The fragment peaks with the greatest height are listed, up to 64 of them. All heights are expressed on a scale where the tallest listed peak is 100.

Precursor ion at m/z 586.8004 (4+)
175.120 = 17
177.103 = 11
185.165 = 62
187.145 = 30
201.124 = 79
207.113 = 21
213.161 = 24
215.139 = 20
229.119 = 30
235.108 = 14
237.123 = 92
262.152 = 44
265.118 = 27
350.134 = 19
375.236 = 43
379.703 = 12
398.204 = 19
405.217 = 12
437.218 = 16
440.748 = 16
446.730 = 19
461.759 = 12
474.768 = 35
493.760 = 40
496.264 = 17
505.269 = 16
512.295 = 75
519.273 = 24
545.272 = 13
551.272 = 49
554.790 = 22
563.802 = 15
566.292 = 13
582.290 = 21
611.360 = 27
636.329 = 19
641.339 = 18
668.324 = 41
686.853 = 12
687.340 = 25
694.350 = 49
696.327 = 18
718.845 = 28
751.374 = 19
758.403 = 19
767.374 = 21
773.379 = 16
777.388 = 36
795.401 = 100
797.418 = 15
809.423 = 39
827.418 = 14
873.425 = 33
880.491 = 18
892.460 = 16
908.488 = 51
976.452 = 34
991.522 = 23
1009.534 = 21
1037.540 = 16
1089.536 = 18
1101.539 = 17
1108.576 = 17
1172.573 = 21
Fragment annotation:
  795.40 b7
  237.12 internal-TY-CO
  201.12 internal-LS
  512.30 y4
  908.49 b8
  694.35 b6
  551.27 y9²⁺
  262.15 y2
  375.24 y3
  668.32 y11²⁺
  493.76 y8²⁺
  809.42 y7-CH4SO
  777.39 b7-H2O
  873.43 y7
  229.12 internal-DL
  187.15 internal-TL-CO
  718.85 y12²⁺
  611.36 y5
  265.12 internal-TY
  519.27 y9-CH4SO²⁺
  991.52 b9-H2O
  207.11 internal-YA-CO
  582.29 prec-H2O⁴⁺
  1009.53 b9
  215.14 internal-TL
  398.20 b7²⁺
  636.33 y11-CH4SO²⁺
  758.40 y6
  350.13 internal-YAD
  880.49 a8
  1108.58 y10-CH4SO
  496.26 b9-H2O²⁺
  1101.54 y9
  175.12 y1
  437.22 y7²⁺
  505.27 b9²⁺
  1037.54 y9-CH4SO
  235.11 internal-YA
  686.85 y12-CH4SO²⁺
  379.70 y6²⁺
  461.76 y8-CH4SO²⁺
  405.22 y7-CH4SO²⁺
Best candidate: VPRPEDTLTYADLDM(ox)VHLSR (firm)
PTMs: oxidation on M15
Formula: C101H162N28O34S
Theoretical neutral mass: 2343.1529 Da
Precursor mass error: +8.3 ppm
Intensity explained: 74%
Backbone bonds with an ion: 13 of 19
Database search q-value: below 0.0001
Order not shown by the fragments: V1-D6, Y10-A11

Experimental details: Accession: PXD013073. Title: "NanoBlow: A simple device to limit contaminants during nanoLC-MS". The biological source of the sample is Mus musculus. Experimental condition: material: brain tryptic digest; dose: 100 ng peptide injected. enzyme=trypsin. Mass spectrometer Q Exactive, fragmentation HCD.